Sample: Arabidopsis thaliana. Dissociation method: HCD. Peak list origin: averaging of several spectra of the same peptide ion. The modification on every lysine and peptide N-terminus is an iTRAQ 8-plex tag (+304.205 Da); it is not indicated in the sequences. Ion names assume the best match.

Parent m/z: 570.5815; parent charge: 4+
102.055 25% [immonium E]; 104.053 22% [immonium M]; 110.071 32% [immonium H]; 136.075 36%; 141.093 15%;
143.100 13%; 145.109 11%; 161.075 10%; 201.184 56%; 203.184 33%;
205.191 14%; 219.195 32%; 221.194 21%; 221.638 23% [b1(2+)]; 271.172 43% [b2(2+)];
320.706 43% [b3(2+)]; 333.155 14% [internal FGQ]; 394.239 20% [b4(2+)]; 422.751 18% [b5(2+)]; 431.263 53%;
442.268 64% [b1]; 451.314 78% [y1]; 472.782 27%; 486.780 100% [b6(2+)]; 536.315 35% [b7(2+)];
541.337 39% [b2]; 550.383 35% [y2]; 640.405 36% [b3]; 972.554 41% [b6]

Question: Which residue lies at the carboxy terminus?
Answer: K, lysine.

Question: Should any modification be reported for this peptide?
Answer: Modifications to report: none.

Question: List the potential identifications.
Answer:
#1 HVVFGQVIEGMEVVK (confidence 0.99)

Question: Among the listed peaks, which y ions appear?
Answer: y1 and y2.

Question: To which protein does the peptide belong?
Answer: Photosynthetic NDH subunit of lumenal location 5, chloroplastic (PNSL5, Q9ASS6), residues 215 to 229.

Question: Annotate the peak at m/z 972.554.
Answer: At m/z 972.554: b6, corresponding to the first 6 residues (HVVFGQ), charge 1+.

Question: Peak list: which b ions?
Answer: b1, b2, b3, b4, b5, b6 and b7.